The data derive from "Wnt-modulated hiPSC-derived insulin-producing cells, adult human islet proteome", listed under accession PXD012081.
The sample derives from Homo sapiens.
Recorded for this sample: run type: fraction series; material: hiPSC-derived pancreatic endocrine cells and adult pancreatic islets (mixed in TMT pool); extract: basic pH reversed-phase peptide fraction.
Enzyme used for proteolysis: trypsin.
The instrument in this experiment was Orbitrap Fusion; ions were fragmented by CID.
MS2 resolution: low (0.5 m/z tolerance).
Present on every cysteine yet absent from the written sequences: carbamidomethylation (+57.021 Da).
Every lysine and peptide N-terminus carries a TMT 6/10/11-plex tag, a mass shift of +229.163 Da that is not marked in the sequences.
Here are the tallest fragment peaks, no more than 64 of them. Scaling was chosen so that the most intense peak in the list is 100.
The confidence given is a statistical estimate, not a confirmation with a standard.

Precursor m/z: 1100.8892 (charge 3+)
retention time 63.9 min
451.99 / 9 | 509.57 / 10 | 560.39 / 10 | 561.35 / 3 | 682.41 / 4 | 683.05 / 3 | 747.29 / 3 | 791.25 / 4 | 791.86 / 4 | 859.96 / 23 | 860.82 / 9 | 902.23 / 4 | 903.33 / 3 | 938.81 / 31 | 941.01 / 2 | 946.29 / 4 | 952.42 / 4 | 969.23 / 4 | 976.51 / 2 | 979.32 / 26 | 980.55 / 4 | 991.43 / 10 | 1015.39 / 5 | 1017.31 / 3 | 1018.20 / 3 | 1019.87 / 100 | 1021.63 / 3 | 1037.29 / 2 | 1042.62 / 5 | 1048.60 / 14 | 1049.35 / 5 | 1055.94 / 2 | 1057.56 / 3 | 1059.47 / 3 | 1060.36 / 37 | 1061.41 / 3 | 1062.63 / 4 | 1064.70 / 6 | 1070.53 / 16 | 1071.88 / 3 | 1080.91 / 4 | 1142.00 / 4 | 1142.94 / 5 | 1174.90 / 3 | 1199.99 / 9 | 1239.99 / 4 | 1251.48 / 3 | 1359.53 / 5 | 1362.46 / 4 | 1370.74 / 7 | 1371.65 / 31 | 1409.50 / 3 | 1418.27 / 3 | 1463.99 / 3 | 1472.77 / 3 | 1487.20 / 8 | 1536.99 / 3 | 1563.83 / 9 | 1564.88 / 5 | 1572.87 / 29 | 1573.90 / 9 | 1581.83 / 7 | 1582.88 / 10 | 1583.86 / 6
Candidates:
1. VHKECCHGDLLECADDRADLAK as its M+1 isotope, highly likely
Intensity explained: 20%; Bond coverage: 6 of 21; Residues the ladder does not order: H2-D9, L10-E12, C13-D15, R17-D19, L20-K22
Peaks accounted for: 451.99 is y6++, 509.57 is y7++, 560.39 is y3, 561.35 is y3 isotope, 682.41 is y10++, 859.96 is y13++, 969.23 is b12++, 991.43 is y21+++, 1142.00 is b15++, 1199.99 is b16++, 1370.74 is b19++, 1563.83 is b9-H2O, 1564.88 is b9-H2O isotope, 1581.83 is b9